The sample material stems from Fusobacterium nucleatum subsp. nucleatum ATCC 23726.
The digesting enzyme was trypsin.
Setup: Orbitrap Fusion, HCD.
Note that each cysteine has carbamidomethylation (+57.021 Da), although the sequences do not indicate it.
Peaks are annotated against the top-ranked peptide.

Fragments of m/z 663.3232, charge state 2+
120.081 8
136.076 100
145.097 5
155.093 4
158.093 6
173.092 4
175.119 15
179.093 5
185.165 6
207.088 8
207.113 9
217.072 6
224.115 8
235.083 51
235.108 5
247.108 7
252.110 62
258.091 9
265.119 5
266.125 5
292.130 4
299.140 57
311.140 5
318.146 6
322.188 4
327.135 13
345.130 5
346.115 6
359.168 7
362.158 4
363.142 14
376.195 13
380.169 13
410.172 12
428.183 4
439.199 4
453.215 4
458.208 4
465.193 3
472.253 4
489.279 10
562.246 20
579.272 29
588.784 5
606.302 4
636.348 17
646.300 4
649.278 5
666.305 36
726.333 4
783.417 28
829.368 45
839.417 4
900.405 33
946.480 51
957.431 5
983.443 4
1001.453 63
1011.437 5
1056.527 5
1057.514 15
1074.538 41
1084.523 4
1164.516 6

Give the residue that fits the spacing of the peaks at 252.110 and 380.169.
Observed difference: 128.059. Matching residue: glutamine (Q). Residue mass: 128.059.

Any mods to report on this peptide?
Nope.

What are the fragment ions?
y1+ (175.12), y4+ (376.20), y5+ (489.28), y6+ (636.35), y7+ (783.42), y8+ (946.48), y9+ (1074.54), y10++ (606.30), b2+ (252.11), b3+ (380.17), y1-NH3+ (158.09), y4-NH3+ (359.17), y5-NH3+ (472.25), y9-H2O+ (1056.53), y9-NH3+ (1057.51), b2-NH3+ (235.08), b3-H2O+ (362.16), b3-NH3+ (363.14), a2+ (224.12), internal HQ (266.13), internal QY (292.13), internal YF (311.14), internal QYF (439.20), internal YFF (458.21), imm F (120.08), imm Y (136.08)

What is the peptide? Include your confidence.
#1 NHQYFFIGGSR - 99%
Probable co-eluting peptide: YYTAYSPCFR [z=2] - y2+ (322.19), b2+ (327.14), b3+ (428.18), y4+ (579.27), y5+ (666.31), y6+ (829.37), y7+ (900.41), y8+ (1001.45), y9+ (1164.52)